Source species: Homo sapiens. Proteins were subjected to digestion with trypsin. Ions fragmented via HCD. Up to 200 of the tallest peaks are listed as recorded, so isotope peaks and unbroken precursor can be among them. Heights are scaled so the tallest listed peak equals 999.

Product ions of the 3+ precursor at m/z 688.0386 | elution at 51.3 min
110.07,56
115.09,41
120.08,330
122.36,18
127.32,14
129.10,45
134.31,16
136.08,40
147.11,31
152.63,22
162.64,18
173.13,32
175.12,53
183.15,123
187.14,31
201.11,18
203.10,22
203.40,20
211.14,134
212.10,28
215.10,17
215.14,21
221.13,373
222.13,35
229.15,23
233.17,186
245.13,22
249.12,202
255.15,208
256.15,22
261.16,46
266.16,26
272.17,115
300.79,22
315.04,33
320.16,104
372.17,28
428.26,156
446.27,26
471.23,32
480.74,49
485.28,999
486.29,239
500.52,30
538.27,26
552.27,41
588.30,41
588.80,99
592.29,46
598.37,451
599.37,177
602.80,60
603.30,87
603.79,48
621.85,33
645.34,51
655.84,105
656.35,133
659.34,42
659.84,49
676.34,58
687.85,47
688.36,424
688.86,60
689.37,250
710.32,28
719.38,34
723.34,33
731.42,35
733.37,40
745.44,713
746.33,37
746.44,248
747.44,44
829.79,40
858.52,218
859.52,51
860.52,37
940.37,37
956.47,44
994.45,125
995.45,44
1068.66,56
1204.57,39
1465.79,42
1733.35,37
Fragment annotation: {"175.12": "y1", "272.17": "y2", "428.26": "y4", "485.28": "y5", "598.37": "y6", "745.44": "y7", "858.52": "y8", "1068.66": "y10", "249.12": "b2", "320.16": "b3", "994.45": "b8", "602.80": "b10^2+", "659.34": "b11^2+", "255.15": "y2-17", "221.13": "a2", "183.15": "internal PL-28", "211.14": "internal PL", "233.17": "internal IF-28", "261.16": "internal IF", "266.16": "internal HK", "372.17": "internal AYH", "110.07": "imm H", "120.08": "imm F", "136.08": "imm Y", "222.13": "a2 13C", "256.15": "y2-17 13C", "486.29": "y5 13C", "599.37": "y6 13C", "603.30": "b10^2+ 13C", "659.84": "b11^2+ 13C", "746.44": "y7 13C", "747.44": "y7 13C2", "859.52": "y8 13C", "860.52": "y8 13C2", "995.45": "b8 13C"}
Sequence: TFAYHKDMPLIFIGGVPR (very strong, 99%)
Modifications: none
Calculated mass: 2061.0870 Da
Backbone bonds with an ion: 10 of 17
Residues whose order the peaks leave open: T1-F2, Y4-M8, P9-L10, G15-V16